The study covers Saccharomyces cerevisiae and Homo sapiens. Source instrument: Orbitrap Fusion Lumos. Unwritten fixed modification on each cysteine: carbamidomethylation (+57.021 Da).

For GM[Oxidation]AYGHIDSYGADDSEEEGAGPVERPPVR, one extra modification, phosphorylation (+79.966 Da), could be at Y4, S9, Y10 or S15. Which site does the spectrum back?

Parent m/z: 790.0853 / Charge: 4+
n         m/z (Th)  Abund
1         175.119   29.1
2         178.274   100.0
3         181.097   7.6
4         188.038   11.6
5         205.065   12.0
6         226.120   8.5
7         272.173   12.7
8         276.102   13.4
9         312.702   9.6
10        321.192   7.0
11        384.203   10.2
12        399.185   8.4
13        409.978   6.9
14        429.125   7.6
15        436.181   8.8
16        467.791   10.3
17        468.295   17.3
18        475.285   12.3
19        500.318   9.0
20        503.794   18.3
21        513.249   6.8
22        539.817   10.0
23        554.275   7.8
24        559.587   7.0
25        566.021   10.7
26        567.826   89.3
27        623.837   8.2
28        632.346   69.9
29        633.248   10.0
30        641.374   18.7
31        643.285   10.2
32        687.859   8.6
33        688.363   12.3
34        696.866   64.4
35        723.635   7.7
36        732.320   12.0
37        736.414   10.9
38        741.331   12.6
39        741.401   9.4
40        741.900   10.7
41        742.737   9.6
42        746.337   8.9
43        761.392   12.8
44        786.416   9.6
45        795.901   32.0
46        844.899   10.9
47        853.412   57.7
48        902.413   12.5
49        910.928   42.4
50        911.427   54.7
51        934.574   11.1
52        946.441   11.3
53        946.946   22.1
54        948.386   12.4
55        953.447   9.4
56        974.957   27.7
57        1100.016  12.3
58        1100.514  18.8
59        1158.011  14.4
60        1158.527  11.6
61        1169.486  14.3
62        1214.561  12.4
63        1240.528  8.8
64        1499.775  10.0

Site: S15. Peptide: GM[Oxidation]AYGHIDSYGADDS[Phospho]EEEGAGPVERPPVR. With the modification on S15 there is a fit to y15++ at 844.899 and y16++ at 902.413; with it on Y10 there is not. Compatible with y15++ at 844.899, y16++ at 902.413 and b9+ at 948.386: S15. Not compatible: S9. y15++ at 844.899, y16++ at 902.413 and b9+ at 948.386 can be explained by S15 but not by Y4.

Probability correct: 99%
Identified fragments: [(175.119, "y1+"), (205.065, "b2+"), (226.120, "internal AGP"), (276.102, "b3+"), (312.702, "y5++"), (468.295, "y4+"), (475.285, "y8++"), (503.794, "y9++"), (567.826, "y11++"), (623.837, "y12-NH3++"), (632.346, "y12++"), (633.248, "b6+"), (687.859, "y13-H2O++"), (688.363, "y13-NH3++"), (696.866, "y13++"), (736.414, "y6-NH3+"), (746.337, "b7+"), (761.392, "y14++"), (795.901, "y15-H3PO4++"), (844.899, "y15++"), (853.412, "y16-H3PO4++"), (902.413, "y16++"), (910.928, "y17-H3PO4++"), (911.427, "y17-H3PO4++ iso1"), (946.441, "y18-H3PO4++"), (946.946, "y18-H3PO4++ iso1"), (948.386, "b9+"), (974.957, "y19-H3PO4++"), (1100.016, "y21-H3PO4++"), (1100.514, "y21-H3PO4++ iso1")]